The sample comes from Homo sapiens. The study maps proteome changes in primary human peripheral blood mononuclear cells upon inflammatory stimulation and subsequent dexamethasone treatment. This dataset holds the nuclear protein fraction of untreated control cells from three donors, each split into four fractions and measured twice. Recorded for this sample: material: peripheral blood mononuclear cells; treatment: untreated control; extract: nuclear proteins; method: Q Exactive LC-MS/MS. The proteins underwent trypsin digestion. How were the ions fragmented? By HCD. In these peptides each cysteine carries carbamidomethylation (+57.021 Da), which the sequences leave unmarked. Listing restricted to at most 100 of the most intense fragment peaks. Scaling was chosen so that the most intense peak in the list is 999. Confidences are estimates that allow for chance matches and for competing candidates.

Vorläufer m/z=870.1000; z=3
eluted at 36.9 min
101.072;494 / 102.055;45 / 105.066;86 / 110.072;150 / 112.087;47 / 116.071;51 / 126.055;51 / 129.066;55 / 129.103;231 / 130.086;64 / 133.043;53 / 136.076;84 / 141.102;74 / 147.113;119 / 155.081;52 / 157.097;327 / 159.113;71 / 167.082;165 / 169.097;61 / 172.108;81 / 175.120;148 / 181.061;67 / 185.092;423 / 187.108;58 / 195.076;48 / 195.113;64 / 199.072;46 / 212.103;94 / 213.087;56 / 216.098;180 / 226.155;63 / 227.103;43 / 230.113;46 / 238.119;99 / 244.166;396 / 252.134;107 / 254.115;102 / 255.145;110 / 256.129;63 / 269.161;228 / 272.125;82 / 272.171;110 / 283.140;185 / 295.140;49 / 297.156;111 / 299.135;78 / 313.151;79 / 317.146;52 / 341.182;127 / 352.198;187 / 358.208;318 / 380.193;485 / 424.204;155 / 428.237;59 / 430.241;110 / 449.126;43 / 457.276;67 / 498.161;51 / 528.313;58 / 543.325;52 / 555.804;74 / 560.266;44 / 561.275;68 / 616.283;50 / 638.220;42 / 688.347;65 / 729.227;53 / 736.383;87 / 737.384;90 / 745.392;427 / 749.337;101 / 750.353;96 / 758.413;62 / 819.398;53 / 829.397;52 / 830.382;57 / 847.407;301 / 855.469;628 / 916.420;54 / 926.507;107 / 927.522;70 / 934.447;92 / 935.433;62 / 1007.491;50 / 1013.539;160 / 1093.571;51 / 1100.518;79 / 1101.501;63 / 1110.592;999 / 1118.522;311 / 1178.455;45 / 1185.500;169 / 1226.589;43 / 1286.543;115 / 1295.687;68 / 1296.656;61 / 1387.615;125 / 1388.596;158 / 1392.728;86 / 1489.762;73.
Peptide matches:
1. SPSPPTQHTGQPPGQPSAPSQLSAPR via the M+1 peak, 0.90
Calculated mass: 2606.2837 Da | Share of listed intensity explained: 59% | Protein: Rho GTPase-activating protein 17 (ARHGAP17, Q68EM7) | Location: 674-699
Fragment assignments: y1 (175.120), y2 (272.171), y3(2+) (172.108), y4 (430.241), y5 (543.325), y7 (758.413), y8 (855.469), y8(2+) (428.237), y9 (926.507), y10 (1013.539), y11 (1110.592), y11(2+) (555.804), y14 (1392.728), y15(2+) (745.392), b2 (185.092), b3 (272.125), b11 (1118.522), y2-17 (255.145), y11-17 (1093.571), y14-17(2+) (688.347), y15-18(2+) (736.383), b2-18 (167.082), b3-18 (254.115), b9-17 (916.420), b11-18 (1100.518), b11-17 (1101.501), a2 (157.097), internal AP-28 (141.102), internal PG (155.081), internal AP (169.097), internal PP (195.113), internal TQ-18 (212.103), internal SQ (216.098), internal TQ (230.113), internal PSA-18 (238.119), internal PPG (252.134), internal PSA (256.129), internal GQP (283.140), internal QPS-18 (295.140), internal QPS (313.151), internal GQPP (380.193), internal PPTQH (561.275), immonium Q (101.072), immonium H (110.072), immonium R-17 (112.087)